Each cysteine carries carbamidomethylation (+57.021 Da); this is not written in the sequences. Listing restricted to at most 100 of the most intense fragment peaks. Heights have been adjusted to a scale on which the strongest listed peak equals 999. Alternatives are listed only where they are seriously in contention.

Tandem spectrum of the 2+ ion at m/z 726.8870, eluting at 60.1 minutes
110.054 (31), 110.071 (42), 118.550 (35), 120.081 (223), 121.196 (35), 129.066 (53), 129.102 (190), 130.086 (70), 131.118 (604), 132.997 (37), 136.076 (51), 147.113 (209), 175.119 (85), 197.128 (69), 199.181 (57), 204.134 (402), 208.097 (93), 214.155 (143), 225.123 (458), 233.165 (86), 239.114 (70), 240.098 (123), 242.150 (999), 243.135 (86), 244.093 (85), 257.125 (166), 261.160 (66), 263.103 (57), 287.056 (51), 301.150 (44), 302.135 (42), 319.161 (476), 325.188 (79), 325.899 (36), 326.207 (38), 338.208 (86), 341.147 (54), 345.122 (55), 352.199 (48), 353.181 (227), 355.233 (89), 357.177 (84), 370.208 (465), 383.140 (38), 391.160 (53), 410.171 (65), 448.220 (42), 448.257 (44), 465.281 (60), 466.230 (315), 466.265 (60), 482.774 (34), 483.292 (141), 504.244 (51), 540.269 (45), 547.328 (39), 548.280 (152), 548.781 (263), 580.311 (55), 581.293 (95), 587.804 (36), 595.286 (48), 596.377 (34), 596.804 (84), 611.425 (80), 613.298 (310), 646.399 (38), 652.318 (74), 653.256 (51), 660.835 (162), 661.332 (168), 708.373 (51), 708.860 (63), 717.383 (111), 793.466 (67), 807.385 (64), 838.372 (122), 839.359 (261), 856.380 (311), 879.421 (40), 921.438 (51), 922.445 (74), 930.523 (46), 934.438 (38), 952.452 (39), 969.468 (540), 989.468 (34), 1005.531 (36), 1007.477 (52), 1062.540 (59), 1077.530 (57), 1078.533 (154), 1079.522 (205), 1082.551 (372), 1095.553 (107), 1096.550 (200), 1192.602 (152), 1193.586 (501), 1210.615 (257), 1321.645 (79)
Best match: LFFDHFVVGMIK [99%]
Theoretical neutral mass: 1451.7635 Da; Share of listed intensity explained: 17%; Bonds covered: 9 of 11; Order not fixed by the main ion series: L1-F2, F3-D4
Peak labels:
m/z 147.11: y1
m/z 448.26: y4
m/z 547.33: y5
m/z 646.40: y6
m/z 793.47: y7
m/z 930.52: y8
m/z 1192.60: y10
m/z 596.80: y10^2
m/z 261.16: b2
m/z 807.39: b6
m/z 1005.53: b8
m/z 1062.54: b9
m/z 1193.59: b10
m/z 129.10: y1-H2O
m/z 130.09: y1-NH3
m/z 587.80: y10-H2O^2
m/z 661.33: y11-H2O^2
m/z 233.17: a2
m/z 110.07: Imm-H
m/z 120.08: Imm-F

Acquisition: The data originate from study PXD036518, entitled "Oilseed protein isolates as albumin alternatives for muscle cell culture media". Recorded for this sample: organism: Brassica napus; material: rapeseed protein isolate; extract: alkaline extraction, acid precipitation, soluble at pH 7.2, ultrafiltration 3 kDa. Digestion enzyme: trypsin. The measurements used Orbitrap Exploris 480 as the mass spectrometer and HCD for fragmentation.